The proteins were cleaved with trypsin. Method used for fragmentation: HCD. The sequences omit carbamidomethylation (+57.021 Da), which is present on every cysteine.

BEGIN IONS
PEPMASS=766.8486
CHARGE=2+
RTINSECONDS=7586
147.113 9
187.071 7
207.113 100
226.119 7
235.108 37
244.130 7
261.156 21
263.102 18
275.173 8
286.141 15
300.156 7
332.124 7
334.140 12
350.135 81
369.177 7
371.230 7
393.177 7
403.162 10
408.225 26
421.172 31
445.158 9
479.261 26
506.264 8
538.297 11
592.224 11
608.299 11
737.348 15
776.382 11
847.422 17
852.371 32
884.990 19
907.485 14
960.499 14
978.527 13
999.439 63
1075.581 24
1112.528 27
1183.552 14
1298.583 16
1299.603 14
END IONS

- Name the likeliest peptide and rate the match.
  SFDALFDEEAFNK (confidence 99%)

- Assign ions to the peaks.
  147.11 y1 +K, 261.16 y2 +N, 408.23 y3 +F, 479.26 y4 +A, 608.30 y5 +E, 737.35 y6 +E, 369.18 y6²⁺, 852.37 y7 +D, 999.44 y8 +F, 1112.53 y9 +L, 1183.55 y10 +A, 1298.58 y11 +D, 235.11 b2 +SF, 350.14 b3 +D, 421.17 b4 +A, 244.13 y2-NH3, 332.12 b3-H2O, 403.16 b4-H2O, 207.11 a2, 393.18 a4, 187.07 DA internal, 263.10 FD internal, 300.16 DAL internal, 334.14 FDA internal, 445.16 DEEA internal
Probably co-isolated: LGDLPGNLM[+15.9949]TPTILADSAVEGAK, charge 3, m/z 767.07; its peaks: 275.17 y3, 286.14 b3, 776.38 y8, 960.50 y10